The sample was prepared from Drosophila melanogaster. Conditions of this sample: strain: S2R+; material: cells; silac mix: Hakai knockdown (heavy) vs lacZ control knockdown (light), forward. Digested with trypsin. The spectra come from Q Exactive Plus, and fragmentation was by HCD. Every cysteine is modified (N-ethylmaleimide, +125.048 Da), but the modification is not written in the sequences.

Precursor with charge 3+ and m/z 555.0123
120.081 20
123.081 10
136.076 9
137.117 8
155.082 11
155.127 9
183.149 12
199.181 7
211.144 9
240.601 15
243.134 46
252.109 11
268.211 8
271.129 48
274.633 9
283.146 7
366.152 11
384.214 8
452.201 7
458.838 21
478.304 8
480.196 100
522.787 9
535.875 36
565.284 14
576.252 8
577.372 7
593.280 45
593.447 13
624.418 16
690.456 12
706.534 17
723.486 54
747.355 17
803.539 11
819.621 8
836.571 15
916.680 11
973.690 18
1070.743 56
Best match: HNNNIPGPLLVLILK[+8.0142] (99%)
Formula: C71[13C]6H131N19[15N]2O19
Theoretical neutral mass: 1662.0072 Da
Explained intensity: 62%
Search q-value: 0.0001
Protein match: Rho GTPase activating protein at 71E, isoform D (RhoGAP71E, B7Z058)
Measured neutral mass: 1662.015 Da
Order taken from the database: H1-N2, V11-I13
Peak assignments: 155.127 (y1) | 268.211 (y2) | 593.447 (y5) | 706.534 (y6) | 819.621 (y7) | 458.838 (y8^2+) | 973.690 (y9) | 1070.743 (y10) | 535.875 (y10^2+) | 252.109 (b2) | 366.152 (b3) | 480.196 (b4) | 240.601 (b4^2+) | 593.280 (b5) | 747.355 (b7) | 137.117 (y1-H2O) | 576.252 (b5-NH3) | 452.201 (a4) | 565.284 (a5) | 155.082 (internal-PG) | 183.149 (internal-IP-CO) | 211.144 (internal-IP) | 478.304 (internal-PGPLL) | 577.372 (internal-PGPLLV)